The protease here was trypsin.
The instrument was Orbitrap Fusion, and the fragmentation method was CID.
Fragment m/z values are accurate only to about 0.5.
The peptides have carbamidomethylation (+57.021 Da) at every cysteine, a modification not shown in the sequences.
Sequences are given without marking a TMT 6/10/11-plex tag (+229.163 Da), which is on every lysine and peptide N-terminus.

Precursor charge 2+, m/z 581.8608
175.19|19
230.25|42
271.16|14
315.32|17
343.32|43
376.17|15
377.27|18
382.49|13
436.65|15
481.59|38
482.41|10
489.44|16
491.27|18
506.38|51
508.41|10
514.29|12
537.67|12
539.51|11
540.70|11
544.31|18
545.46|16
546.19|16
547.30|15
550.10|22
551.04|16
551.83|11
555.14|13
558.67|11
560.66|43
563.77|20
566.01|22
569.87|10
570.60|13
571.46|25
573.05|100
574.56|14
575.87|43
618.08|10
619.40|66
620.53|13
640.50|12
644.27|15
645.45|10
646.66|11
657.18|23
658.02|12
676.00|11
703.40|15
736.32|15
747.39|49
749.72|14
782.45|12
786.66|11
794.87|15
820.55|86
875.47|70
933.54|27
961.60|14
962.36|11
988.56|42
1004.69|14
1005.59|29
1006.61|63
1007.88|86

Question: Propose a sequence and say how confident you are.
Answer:
  LYLQQLR [almost certain]

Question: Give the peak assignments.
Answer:
y1 175.19
y4 544.31
y6 820.55
b1 343.32
b2 506.38
b3 619.40
b4 747.39
b5 875.47
b6 988.56
y2-NH3 271.16
a1 315.32
p-H2O++ 573.05
b3 M+1 620.53

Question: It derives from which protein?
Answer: Actin-related protein 2/3 complex subunit 3 (PAPYR_854, A0ABQ8UT04), residues 135 to 141.

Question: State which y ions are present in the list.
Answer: y1, y4 and y6.

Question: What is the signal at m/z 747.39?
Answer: m/z 747.39, ion b4, the first 4 residues (LYLQ), charge 1+.